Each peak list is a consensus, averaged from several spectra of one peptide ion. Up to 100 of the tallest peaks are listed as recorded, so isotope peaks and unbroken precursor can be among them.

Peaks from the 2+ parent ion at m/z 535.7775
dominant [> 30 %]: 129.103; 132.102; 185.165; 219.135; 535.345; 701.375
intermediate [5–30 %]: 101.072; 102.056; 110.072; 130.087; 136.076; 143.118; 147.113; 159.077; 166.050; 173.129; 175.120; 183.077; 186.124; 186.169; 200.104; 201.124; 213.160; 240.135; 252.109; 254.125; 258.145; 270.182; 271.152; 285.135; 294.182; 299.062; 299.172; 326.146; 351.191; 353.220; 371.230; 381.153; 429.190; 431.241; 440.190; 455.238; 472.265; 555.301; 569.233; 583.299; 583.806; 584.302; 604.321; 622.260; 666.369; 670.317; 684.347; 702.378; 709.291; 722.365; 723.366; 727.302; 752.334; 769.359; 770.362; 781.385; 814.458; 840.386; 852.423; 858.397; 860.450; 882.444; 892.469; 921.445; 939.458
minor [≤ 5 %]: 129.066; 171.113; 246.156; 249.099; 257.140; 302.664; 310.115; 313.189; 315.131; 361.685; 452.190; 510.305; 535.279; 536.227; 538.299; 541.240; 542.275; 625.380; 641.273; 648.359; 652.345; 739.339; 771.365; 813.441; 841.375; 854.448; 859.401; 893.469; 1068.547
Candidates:
- LVSTHNEASL, secure, 99%
Chemical formula: C45H75N13O17 | Explained intensity: 35% | Backbone bonds with an ion: 7 of 9 | From protein: Bifunctional protein PutA (putA, P09546) | Position in protein: 219-228 | Order not fixed by the main ion series: L1-V2, S3-T4
Annotated peaks:
102.06	imm. E
110.07	imm. H
132.10	y1
185.17	a2
186.17	a2+i
201.12	y2-H2O
213.16	b2
219.14	y2
315.13	internal NEA
326.15	internal STH
381.15	internal HNE
440.19	internal STHN
452.19	internal HNEA
510.31	a5
538.30	b5
652.35	b6
670.32	y6
781.39	b7
840.39	y8-H2O
841.38	y8-NH3
852.42	b8
858.40	y8
859.40	y8+i
921.45	b9-H2O
939.46	b9

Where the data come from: Derived from Escherichia coli. Note that fragmentation was by HCD.